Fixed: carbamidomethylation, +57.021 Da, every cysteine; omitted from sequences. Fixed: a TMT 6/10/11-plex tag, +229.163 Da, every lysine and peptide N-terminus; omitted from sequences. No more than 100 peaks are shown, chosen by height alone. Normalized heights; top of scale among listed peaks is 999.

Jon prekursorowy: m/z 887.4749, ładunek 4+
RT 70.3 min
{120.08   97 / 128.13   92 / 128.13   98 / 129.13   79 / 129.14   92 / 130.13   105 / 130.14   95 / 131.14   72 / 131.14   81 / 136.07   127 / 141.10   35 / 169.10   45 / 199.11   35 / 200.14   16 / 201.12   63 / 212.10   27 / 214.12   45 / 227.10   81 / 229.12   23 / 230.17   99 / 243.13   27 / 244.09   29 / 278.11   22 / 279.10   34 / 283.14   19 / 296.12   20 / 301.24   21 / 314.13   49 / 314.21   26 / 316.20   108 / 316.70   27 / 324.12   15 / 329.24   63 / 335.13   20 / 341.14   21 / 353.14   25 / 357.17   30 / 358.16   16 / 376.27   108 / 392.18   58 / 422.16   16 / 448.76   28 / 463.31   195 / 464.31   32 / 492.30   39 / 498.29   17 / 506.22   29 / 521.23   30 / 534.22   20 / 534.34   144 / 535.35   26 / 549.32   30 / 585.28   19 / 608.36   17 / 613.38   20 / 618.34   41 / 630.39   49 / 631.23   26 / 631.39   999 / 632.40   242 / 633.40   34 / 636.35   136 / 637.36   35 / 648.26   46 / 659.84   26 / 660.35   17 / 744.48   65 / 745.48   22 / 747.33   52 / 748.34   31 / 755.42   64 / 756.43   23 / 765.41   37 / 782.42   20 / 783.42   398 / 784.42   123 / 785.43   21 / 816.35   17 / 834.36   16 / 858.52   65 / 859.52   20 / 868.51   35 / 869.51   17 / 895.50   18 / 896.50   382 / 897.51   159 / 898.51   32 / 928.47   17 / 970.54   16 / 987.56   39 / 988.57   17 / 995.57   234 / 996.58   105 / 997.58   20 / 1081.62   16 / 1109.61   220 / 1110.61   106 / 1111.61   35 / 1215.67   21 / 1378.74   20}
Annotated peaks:
376.27	y1 +K
463.31	y2 +S
534.34	y3 +A
631.39	y4 +P
316.20	y4++
744.48	y5 +L
858.52	y6 +N
987.56	y7 +E
1215.67	y9 +DL
1378.74	y10 +Y
329.24	b1 +V
492.30	b2 +Y
549.32	b3 +G
636.35	b4 +S
783.42	b5 +F
896.50	b6 +L
995.57	b7 +V
1109.61	b8 +N
613.38	y4-H2O
970.54	y7-NH3
618.34	b4-H2O
765.41	b5-H2O
301.24	a1
608.36	a4
755.42	a5
868.51	a6
1081.62	a8
141.10	int PA-CO
169.10	int PA
199.11	int PE-CO
201.12	int SL
212.10	int NP
214.12	int VN
227.10	int PE
229.12	int DL
243.13	int LE
244.09	int EN
278.11	int YN
279.10	int YD
296.12	int PES-H2O
314.13	int PES
314.21	int SLL
335.13	int GYN
341.14	int NPE
357.17	int LEN
358.16	int DLE
392.18	int LYD
422.16	int SGYN
534.22	int PESGY
648.26	int PESGYN
120.08	immonium F
136.07	immonium Y
230.17	cleaved tag
128.13	reporter
128.13	reporter
129.13	reporter
129.14	reporter
130.13	reporter
130.14	reporter
131.14	reporter
131.14	reporter
316.70	y4++ M+1
464.31	y2 M+1
535.35	y3 M+1
632.40	y4 M+1
633.40	y4 M+2
637.36	b4 M+1
745.48	y5 M+1
756.43	a5 M+1
784.42	b5 M+1
785.43	b5 M+2
859.52	y6 M+1
869.51	a6 M+1
897.51	b6 M+1
898.51	b6 M+2
988.57	y7 M+1
996.58	b7 M+1
997.58	b7 M+2
1110.61	b8 M+1
1111.61	b8 M+2
Interpretation: VYGSFLVNPESGYNVSLLYDLENLPASK
Certainty: high
Modified residues: only the fixed ones | Share of listed intensity explained: 93% | Backbone bonds with an ion: 17 of 27 | Protein match: Actin-related protein 2/3 complex subunit 2 (ARPC2, O15144) | Neutral mass: 3545.870 Da

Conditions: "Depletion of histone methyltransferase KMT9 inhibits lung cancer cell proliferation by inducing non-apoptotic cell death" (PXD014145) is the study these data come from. This sample is of Homo sapiens origin. Recorded for this sample: strain: A549; material: cells; time: 3 days after transfection; medium: DMEM with 10% fetal calf serum; mixed conditions: siControl and siKMT9alpha knock-down, 4 replicates each. Proteolysis: trypsin. Acquisition: HCD on Q Exactive.